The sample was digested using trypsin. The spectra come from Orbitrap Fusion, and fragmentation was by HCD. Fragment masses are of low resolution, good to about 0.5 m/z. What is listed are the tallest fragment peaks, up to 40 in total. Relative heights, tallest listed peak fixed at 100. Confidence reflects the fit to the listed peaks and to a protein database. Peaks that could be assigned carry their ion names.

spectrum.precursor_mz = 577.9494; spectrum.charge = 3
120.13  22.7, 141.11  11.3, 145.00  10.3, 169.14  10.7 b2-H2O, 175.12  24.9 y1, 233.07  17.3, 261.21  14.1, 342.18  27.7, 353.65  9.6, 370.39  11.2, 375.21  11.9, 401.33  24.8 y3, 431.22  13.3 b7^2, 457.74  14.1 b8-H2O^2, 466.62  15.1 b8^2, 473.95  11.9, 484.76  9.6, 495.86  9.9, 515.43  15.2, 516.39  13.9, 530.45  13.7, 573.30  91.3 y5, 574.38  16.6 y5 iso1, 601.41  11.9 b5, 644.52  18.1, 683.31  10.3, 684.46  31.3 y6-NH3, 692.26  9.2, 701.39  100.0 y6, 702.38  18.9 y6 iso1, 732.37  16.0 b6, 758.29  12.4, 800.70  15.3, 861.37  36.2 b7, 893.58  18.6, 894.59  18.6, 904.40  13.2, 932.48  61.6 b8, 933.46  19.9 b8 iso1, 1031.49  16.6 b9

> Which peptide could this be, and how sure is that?
ADREEMEAVQGDLLR
Estimated confidence: confident
Next best: none in contention